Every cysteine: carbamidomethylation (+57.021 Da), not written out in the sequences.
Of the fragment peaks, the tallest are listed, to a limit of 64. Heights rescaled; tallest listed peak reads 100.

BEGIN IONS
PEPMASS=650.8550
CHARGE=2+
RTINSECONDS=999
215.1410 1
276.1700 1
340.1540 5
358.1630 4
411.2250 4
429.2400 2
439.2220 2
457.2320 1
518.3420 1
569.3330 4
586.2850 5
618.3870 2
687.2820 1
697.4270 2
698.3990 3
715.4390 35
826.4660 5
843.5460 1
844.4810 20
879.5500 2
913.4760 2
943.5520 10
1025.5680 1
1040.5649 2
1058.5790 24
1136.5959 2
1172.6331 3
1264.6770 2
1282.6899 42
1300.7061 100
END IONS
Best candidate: ELDVEPTKLEK (confidence 0.99)
PTMs: none; Elemental formula: C57H97N13O21; Precursor error: +2.5 ppm; Cleavages seen: 5 of 10; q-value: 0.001
Peak identities:
215.1410,a2
340.1540,b3-H2O
358.1630,b3
429.2400,a4
439.2220,b4-H2O
457.2320,b4
569.3330,int(PTKLE)
618.3870,y5
697.4270,y6-H2O
715.4390,y6
826.4660,y7-H2O
844.4810,y7
943.5520,y8
1040.5649,y9-H2O
1058.5790,y9
1136.5959,b10-H2O
1300.7061,p

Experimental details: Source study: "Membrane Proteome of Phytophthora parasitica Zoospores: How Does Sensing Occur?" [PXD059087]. Source organism: Phytophthora nicotianae. Flagella and cell bodies separated, membrane proteins enriched (Mem-PER kit), SDS-PAGE gel bands trypsin-digested, C18 desalted; nanoElute C18 Aurora column, timsTOF Pro, positive DDA-PASEF, PEAKS label-free quantification. Cleavage enzyme: trypsin. Acquisition instrument: timsTOF Pro.